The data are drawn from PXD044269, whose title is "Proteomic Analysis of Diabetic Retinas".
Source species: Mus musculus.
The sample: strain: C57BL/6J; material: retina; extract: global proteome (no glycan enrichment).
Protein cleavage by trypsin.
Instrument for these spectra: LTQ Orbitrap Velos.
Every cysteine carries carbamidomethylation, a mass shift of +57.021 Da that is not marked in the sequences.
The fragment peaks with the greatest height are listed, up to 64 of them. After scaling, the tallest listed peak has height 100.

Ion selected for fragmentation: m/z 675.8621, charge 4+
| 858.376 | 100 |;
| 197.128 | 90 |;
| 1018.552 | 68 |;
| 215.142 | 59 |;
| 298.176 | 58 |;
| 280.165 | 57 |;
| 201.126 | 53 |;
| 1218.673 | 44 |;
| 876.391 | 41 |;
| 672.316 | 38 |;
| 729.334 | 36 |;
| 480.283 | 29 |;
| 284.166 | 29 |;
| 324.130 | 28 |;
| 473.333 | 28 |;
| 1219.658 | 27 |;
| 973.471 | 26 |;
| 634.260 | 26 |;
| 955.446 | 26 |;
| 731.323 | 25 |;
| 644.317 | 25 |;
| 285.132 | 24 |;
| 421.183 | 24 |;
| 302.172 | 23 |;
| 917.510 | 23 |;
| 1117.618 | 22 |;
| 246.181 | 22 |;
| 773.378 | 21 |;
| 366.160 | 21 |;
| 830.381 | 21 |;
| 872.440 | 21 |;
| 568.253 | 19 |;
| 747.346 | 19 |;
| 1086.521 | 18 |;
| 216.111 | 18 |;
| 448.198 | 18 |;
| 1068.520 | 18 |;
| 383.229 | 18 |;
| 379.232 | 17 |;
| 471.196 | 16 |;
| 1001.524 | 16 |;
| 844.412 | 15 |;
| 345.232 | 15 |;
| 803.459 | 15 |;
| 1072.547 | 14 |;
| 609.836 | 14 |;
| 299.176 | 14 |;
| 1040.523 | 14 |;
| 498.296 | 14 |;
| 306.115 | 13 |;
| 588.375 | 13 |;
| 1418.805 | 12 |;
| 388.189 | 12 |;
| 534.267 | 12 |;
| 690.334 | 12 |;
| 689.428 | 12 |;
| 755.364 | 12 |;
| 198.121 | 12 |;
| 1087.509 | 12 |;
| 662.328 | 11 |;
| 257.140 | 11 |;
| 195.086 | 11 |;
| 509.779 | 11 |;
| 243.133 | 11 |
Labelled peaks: y2 +VK (246.181); y5 +DKV (588.375); y6 +T (689.428); y7 +N (803.459); y8 +N (917.510); y9 +T (1018.552); y9^2 (509.779); y10 +V (1117.618); y11 +T (1218.673); y11^2 (609.836); y13 +TV (1418.805); b2 +EI (243.133); b5 +YFH (690.334); b6 +G (747.346); b7 +E (876.391); b9 +PI (1086.521); y9-NH3 (1001.524); b3-H2O (388.189); b5-H2O (672.316); b6-H2O (729.334); b7-H2O (858.376); b8-H2O (955.446); b9-H2O (1068.520); a2 (215.142); a5 (662.328); int(HG) (195.086); int(PV) (197.128); int(PVT-H2O) (280.165); int(PVT) (298.176); int(TVT) (302.172); int(HGE) (324.130); int(HGEP) (421.183); int(YFH) (448.198); int(FHGE) (471.196); int(PVTVT) (498.296)
Possible sequences:
1) EIYFHGEPIPVTVTVTNNTDKVVK - high, 99%
Theoretical neutral mass: 2699.4170 Da
Cleavages seen: 14 of 23
From protein: S-arrestin (Sag, P20443)
Order not fixed by the main ion series: E1-I2, Y3-H5, P8-I9, P10-V11, T12-V13, D20-V22, V23-K24